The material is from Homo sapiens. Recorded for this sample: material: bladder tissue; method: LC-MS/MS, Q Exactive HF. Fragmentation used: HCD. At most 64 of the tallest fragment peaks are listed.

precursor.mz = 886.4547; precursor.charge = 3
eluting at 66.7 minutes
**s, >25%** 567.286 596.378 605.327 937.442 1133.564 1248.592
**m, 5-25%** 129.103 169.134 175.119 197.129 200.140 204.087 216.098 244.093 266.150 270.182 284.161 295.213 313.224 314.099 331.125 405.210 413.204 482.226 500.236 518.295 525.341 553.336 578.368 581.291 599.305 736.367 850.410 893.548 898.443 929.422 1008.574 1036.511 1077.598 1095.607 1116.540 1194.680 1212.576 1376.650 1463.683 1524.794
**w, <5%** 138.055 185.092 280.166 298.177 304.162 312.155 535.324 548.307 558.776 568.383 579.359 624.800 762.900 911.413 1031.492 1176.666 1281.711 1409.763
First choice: AKLPSVPTVDSVSQDPVSNMSITER, 99%
PTMs: none; Elemental formula: C112H189N31O41S; Monoisotopic mass: 2656.3378 Da; Source protein: Lipopolysaccharide-responsive and beige-like anchor protein (LRBA, P50851); Residues: 1775-1799; Taxon: Homo sapiens; Measured neutral mass: 2656.342 Da
Peak assignments:
| m/z | ion |
|---|---|
| 175.119 | y1 +R |
| 304.162 | y2 +E |
| 405.210 | y3 +T |
| 518.295 | y4 +I |
| 605.327 | y5 +S |
| 736.367 | y6 +M |
| 850.410 | y7 +N |
| 937.442 | y8 +S |
| 1036.511 | y9 +V |
| 1133.564 | y10 +P |
| 567.286 | y10++ |
| 1248.592 | y11 +D |
| 624.800 | y11++ |
| 1376.650 | y12 +Q |
| 1463.683 | y13 +S |
| 1031.492 | y19++ |
| 200.140 | b2 +AK |
| 313.224 | b3 +L |
| 596.378 | b6 +PSV |
| 893.548 | b9 +PTV |
| 1008.574 | b10 +D |
| 1095.607 | b11 +S |
| 548.307 | b11++ |
| 1194.680 | b12 +V |
| 1281.711 | b13 +S |
| 1409.763 | b14 +Q |
| 1524.794 | b15 +D |
| 762.900 | b15++ |
| 1116.540 | y10-NH3 |
| 558.776 | y10-NH3++ |
| 295.213 | b3-H2O |
| 197.129 | b4-NH3++ |
| 578.368 | b6-H2O |
| 1077.598 | b11-H2O |
| 1176.666 | b12-H2O |
| 568.383 | a6 |
| 185.092 | internal-PS |
| 216.098 | internal-SQ |
| 244.093 | internal-QD |
| 266.150 | internal-PSV-H2O |
| 280.166 | internal-LPS-H2O |
| 284.161 | internal-PSV |
| 298.177 | internal-LPS |
| 312.155 | internal-DPV |
| 331.125 | internal-SQD |
| 413.204 | internal-PTVD |
| 500.236 | internal-PTVDS |
| 599.305 | internal-PTVDSV |